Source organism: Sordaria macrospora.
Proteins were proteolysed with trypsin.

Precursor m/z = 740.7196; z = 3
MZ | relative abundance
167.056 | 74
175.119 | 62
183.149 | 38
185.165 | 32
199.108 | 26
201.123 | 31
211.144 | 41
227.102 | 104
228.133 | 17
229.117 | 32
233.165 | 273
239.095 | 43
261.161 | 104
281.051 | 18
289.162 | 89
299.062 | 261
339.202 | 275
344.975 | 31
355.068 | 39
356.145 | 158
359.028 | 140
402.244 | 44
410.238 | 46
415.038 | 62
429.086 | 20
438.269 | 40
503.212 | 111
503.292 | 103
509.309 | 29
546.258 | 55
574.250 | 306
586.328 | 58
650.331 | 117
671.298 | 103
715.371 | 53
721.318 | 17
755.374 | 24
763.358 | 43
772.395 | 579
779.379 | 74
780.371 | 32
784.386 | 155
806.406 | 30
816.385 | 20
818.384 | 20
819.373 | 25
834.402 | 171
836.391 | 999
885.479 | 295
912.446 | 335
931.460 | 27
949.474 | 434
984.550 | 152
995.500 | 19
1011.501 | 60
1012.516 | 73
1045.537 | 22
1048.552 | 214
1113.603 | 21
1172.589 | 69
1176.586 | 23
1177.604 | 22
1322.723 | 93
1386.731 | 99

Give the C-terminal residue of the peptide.
It is arginine (R).

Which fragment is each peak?
836.391 y7
772.395 y7-64
949.474 y8
574.250 internal PEEFA
885.479 y8-64
339.202 internal PLQ
233.165 a2
1048.552 y9
834.402 b7
356.145 internal PEE
984.550 y9-64
650.331 y5
503.212 internal PEEF
227.102 internal PE
261.161 b2
503.292 y4
671.298 internal PEEFAP
1386.731 y12
289.162 y2
779.379 y6
1172.589 b10
175.119 y1
586.328 y5-64
715.371 y6-64
410.238 internal APLQ
402.244 y3
763.358 b6
211.144 internal LP
438.269 internal PLQV
183.149 internal LP-28
806.406 a7
931.460 b8
199.108 internal PE-28
819.373 y7-17
1176.586 y10
816.385 b7-18
818.384 y7-18
228.133 internal QV

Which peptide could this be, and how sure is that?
{"FLPEEFAPLQVLGEM(+15.99)TLNR": "99%"}

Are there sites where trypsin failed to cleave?
Count: 0.

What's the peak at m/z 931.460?
The ion observed at m/z 931.460 is b8. It represents the first 8 residues (FLPEEFAP), charge 1+.

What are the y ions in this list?
y1, y2, y3, y4, y5, y6, y7, y8, y9, y10 and y12.

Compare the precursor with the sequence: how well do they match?
Calculated m/z 740.7172 implies an error of +3.3 ppm.